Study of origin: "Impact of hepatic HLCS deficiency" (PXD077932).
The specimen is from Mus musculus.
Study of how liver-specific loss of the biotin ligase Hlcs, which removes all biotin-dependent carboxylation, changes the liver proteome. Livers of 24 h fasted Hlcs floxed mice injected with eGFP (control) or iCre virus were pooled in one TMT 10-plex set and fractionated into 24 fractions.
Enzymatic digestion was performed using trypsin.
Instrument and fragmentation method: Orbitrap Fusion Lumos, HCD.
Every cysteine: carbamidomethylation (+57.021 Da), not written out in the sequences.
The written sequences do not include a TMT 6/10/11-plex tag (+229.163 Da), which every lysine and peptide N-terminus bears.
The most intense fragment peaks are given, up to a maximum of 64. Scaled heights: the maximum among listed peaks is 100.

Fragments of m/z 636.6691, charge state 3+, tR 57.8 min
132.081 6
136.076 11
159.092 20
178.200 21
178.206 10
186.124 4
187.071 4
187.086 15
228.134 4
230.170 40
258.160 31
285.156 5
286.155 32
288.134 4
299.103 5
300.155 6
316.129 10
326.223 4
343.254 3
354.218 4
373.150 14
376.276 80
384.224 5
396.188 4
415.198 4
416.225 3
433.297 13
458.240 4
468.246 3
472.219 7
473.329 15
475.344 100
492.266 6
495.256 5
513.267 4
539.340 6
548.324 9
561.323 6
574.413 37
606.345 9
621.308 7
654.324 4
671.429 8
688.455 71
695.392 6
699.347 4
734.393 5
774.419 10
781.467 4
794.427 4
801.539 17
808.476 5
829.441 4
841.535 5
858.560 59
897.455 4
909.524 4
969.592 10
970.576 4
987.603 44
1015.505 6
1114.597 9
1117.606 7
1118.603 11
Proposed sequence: TFQPGSWTPEDGK [90%]
Chemical formula: C81[13C]8H132N18[15N]2O26
Theoretical neutral mass: 1906.9831 Da
Precursor error: +1.3 ppm
Share of listed intensity explained: 21%
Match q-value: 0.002
Source protein: NADH dehydrogenase [ubiquinone] 1 alpha subcomplex assembly factor 2 (Ndufaf2, Q59J78)
Location: 152-164
Organism: Mus musculus
Residues whose order the peaks leave open: T1-Q3, P4-T8, P9-E10
Fragment assignments: y1 = 376.276; intact tag = 230.170; W immonium = 159.092; y2 = 433.297; y5 = 774.419; y3 = 548.324; b3 = 606.345; b6-H2O = 829.441